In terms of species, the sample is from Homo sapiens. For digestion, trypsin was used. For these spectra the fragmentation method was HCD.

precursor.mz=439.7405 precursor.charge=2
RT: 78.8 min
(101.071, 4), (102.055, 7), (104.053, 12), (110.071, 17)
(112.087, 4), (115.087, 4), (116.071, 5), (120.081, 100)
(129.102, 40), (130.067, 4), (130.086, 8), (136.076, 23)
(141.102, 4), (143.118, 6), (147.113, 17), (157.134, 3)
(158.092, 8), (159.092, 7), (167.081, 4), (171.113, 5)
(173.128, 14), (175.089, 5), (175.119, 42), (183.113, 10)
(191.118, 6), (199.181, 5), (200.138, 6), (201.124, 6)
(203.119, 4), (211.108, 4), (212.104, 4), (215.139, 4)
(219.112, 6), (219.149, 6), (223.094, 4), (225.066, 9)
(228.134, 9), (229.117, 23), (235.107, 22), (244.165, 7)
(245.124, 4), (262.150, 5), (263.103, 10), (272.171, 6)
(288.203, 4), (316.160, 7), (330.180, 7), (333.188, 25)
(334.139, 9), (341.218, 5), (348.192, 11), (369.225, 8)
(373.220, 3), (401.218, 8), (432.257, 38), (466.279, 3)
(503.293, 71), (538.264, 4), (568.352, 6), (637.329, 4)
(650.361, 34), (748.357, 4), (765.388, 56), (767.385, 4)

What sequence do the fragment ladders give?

Converting the precursor at m/z 439.7405 (2+) to neutral mass gives 877.466 Da.

We read the y series from the C-terminus, starting from water plus a proton (19.018):
y1 175.119: +156.101 = R
y2 262.150: +87.031 = S
y3 333.188: +71.038 = A
y4 432.257: +99.069 = V
y5 503.293: +71.036 = A
y6 650.361: +147.068 = F
y7 765.388: +115.027 = a mass that would fit D
MH+ - last y ion: 113.09 = L/I

Together the steps give L<gap 115.027>FAVASR, with each open stretch written as its mass. Read L as L or I.

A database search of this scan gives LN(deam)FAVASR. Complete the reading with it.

115.027 Da is N(deam), whose residues add up to 115.027.
Total: 877.466 Da calculated, 877.466 Da from the precursor.

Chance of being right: 0.99
Identified fragments:
| m/z | ion |
|---|---|
| 175.12 | y1 +R |
| 262.15 | y2 +S |
| 333.19 | y3 +A |
| 432.26 | y4 +V |
| 503.29 | y5 +A |
| 650.36 | y6 +F |
| 765.39 | y7 +N(deam) |
| 229.12 | b2 +LN(deam) |
| 158.09 | y1-17 |
| 245.12 | y2-17 |
| 316.16 | y3-17 |
| 748.36 | y7-17 |
| 211.11 | b2-18 |
| 201.12 | a2 |
| 348.19 | a3 |
| 143.12 | AV-28 internal |
| 171.11 | AV internal |
| 191.12 | FA-28 internal |
| 219.11 | FA internal |
| 235.11 | N(deam)F-28 internal |
| 263.10 | N(deam)F internal |
| 334.14 | N(deam)FA internal |
| 112.09 | R-17 immonium |
| 120.08 | F immonium |